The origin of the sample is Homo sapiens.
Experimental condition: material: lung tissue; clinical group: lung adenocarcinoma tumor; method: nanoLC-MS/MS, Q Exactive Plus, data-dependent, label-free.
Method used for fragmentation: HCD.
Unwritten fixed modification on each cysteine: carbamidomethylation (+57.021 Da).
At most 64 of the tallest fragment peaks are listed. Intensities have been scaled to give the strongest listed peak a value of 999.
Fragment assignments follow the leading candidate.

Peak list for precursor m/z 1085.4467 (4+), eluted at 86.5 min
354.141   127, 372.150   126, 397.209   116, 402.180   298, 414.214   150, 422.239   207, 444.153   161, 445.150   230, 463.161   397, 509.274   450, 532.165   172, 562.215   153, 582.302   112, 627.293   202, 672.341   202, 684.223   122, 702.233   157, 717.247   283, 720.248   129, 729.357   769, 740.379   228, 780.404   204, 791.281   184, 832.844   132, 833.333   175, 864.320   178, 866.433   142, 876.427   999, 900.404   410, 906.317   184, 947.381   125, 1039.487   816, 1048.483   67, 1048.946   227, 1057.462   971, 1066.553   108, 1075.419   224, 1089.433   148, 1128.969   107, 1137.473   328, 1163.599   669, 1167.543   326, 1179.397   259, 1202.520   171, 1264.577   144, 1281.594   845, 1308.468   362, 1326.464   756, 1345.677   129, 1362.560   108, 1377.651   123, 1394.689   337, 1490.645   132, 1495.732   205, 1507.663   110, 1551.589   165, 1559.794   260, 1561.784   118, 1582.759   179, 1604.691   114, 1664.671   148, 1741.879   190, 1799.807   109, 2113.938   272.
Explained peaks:
422.239,y4
509.274,y5
672.341,y6
729.357,y7
876.427,y8
1039.487,y9
1167.543,y10
1281.594,y11
1394.689,y12
1495.732,y13
1582.759,y14
1799.807,y16
900.404,y16^2
2113.938,y19
1057.462,y19^2
1137.473,y20^2
463.161,b5
720.248,b7
791.281,b8
906.317,b9
1179.397,b12
1326.464,b13
1551.589,b15
1664.671,b16
1264.577,y11-17
1377.651,y12-17
1048.946,y19-17^2
1128.969,y20-17^2
445.150,b5-18
702.233,b7-18
1308.468,b13-18
402.180,internal QLC
444.153,internal PCAD
532.165,internal PGCGC
562.215,internal CQLC
627.293,internal PQLCQ
740.379,internal PQLCQL
Best hit: SGSCAPCADGTDFPQLCQLCPGCGCSTLNQYFGYSGAFK
Assignment confidence: confident
Competing matches: none in contention
Modifications: only the fixed ones; Calculated mass: 4337.7679 Da; Matched intensity: 73%; Bonds covered: 22 of 38; Organism: Homo sapiens; Measured neutral mass: 4337.758 Da